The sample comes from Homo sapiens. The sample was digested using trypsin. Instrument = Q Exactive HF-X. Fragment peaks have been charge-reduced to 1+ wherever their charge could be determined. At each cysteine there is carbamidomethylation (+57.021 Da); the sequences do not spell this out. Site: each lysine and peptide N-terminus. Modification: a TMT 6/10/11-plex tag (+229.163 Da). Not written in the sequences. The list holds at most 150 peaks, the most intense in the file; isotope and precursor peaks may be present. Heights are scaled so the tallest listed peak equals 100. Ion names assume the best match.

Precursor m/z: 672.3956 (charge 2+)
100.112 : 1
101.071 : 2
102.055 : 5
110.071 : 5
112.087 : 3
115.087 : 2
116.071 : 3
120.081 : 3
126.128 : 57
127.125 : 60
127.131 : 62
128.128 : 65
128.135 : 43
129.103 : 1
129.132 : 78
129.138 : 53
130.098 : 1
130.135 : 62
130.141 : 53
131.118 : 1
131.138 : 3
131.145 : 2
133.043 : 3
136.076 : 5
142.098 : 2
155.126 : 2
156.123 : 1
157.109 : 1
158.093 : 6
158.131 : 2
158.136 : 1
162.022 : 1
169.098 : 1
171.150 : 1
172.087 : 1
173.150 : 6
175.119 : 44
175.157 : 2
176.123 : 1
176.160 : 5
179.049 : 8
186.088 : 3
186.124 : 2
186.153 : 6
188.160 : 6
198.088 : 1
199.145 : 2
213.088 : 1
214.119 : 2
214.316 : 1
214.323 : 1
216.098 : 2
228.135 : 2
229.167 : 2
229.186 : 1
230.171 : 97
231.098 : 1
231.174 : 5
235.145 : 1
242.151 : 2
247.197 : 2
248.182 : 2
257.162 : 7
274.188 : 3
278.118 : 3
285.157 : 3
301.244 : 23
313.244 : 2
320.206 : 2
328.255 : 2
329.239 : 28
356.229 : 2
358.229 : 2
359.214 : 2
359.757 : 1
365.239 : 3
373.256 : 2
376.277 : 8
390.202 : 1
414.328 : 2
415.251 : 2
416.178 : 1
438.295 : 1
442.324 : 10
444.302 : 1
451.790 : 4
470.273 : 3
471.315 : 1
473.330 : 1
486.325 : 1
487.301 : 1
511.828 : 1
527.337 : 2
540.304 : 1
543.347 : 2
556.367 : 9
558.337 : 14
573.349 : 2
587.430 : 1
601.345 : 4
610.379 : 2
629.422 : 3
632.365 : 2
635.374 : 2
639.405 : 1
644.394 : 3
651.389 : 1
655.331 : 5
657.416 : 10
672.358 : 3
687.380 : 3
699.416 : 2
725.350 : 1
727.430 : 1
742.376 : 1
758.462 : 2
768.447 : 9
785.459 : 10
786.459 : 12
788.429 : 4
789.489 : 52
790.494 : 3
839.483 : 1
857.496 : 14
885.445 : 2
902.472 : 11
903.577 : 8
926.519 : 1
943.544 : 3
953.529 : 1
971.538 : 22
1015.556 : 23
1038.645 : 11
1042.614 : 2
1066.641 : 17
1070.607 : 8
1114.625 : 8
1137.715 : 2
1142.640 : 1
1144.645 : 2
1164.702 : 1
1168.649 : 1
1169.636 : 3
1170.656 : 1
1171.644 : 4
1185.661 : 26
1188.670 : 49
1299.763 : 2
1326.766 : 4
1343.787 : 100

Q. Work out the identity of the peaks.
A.
* 102.055 = immonium E
* 112.087 = immonium R-NH3
* 126.128 = reporter
* 127.125 = reporter
* 127.131 = reporter
* 128.128 = reporter
* 128.135 = reporter
* 129.132 = reporter
* 129.138 = reporter
* 130.135 = reporter
* 130.141 = reporter
* 131.138 = reporter
* 131.145 = reporter
* 157.109 = y1-H2O
* 158.093 = y1-NH3
* 175.119 = y1
* 176.123 = y1 M+1
* 230.171 = cleaved tag
* 231.174 = cleaved tag M+1
* 257.162 = y2-NH3
* 274.188 = y2
* 285.157 = internal ANV
* 301.244 = a1
* 329.239 = b1
* 356.229 = y3-NH3
* 373.256 = y3
* 414.328 = a2
* 416.178 = internal NTEA
* 442.324 = b2
* 470.273 = y4-NH3
* 487.301 = y4
* 556.367 = b3
* 558.337 = y5
* 629.422 = a4
* 639.405 = b4-H2O
* 657.416 = b4
* 687.380 = y6
* 758.462 = a5
* 768.447 = b5-H2O
* 786.459 = b5
* 788.429 = y7
* 839.483 = b6-H2O
* 857.496 = b6
* 885.445 = y8-NH3
* 902.472 = y8
* 943.544 = a7
* 953.529 = b7-H2O
* 971.538 = b7
* 1015.556 = y9
* 1042.614 = a8
* 1070.607 = b8
* 1343.787 = parent

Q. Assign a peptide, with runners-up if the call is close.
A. VLNTEANVVR (0.99)

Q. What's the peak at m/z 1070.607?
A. The ion b8 gives the peak at m/z 1070.607; it corresponds to the first 8 residues (VLNTEANV), charge 1+.